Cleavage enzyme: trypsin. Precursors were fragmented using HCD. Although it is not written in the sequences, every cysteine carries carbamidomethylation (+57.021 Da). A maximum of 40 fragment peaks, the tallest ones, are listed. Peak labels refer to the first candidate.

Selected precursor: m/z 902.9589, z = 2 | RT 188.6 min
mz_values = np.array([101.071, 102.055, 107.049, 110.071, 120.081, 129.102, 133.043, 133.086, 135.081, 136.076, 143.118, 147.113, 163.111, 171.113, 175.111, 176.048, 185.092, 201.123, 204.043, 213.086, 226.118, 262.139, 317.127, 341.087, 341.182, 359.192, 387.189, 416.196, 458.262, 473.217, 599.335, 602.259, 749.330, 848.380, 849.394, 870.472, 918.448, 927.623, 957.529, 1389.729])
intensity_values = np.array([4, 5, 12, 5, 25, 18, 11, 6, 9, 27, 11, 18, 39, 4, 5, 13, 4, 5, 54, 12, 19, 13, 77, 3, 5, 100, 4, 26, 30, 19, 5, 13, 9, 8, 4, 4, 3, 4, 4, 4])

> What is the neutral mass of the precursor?
1803.903 Da, found by subtracting 1.00728 from the m/z and multiplying the difference by 2.

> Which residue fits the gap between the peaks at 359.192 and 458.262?
Delta = 99.070; match: valine (V) (residue mass 99.068).

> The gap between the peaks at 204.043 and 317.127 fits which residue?
The spacing of 113.084 matches leucine or isoleucine (L/I), whose residue mass is 113.084.

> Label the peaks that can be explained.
{"y1": 147.113, "y2": 262.139, "y3": 359.192, "y4": 458.262, "y9": 957.529, "y13": 1389.729, "b1": 204.043, "b2": 317.127, "b3": 416.196, "b4": 473.217, "b5": 602.259, "b6": 749.330, "y1-H2O": 129.102, "y3-H2O": 341.182, "a1": 176.048, "internal PD-CO": 185.092, "internal PD": 213.086, "internal SDAL": 387.189, "immonium E": 102.055, "immonium F": 120.081, "immonium C(cam)": 133.043}

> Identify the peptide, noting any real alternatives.
[+43.0058]-CLVGEFVSDALLVPDK
Match confidence: 99%

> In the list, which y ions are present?
y1, y2, y3, y4, y9 and y13.